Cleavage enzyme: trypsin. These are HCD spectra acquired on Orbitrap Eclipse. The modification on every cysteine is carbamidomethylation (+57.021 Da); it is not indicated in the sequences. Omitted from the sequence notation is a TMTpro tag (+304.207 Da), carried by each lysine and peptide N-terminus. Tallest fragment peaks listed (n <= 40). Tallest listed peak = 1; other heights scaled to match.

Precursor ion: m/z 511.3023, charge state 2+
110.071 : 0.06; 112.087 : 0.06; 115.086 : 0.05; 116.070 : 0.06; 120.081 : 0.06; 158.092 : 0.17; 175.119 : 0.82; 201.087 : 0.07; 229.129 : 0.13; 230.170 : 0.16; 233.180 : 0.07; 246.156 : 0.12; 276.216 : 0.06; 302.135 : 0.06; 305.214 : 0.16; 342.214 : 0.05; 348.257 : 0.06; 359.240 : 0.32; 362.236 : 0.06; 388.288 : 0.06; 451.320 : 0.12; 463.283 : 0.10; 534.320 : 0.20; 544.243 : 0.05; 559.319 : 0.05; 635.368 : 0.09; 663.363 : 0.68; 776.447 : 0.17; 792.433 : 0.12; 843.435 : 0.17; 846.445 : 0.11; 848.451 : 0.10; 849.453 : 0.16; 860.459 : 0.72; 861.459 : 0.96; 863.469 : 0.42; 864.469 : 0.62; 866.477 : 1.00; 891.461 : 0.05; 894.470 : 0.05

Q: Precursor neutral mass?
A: The neutral mass is 1020.590 Da, from (m/z − 1.00728) × 2.

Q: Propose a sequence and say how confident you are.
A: GTAELAR - 99%

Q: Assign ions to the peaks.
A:
ion	m/z
y1	175.12
y2	246.16
y3	359.24
y5	559.32
b1	362.24
b2	463.28
b3	534.32
b4	663.36
b5	776.45
y1-NH3	158.09
y2-NH3	229.13
y3-NH3	342.21
a4	635.37
internal-TAE	302.14
immonium R-NH3	112.09
tag ion	305.21

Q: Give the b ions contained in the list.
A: b1, b2, b3, b4 and b5.

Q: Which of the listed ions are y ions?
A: y1, y2, y3 and y5.

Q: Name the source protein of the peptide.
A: RAS protein activator like-3 (Rasal3, Q8C2K5), residues 510 to 516 (other genes whose proteins hold it: 1).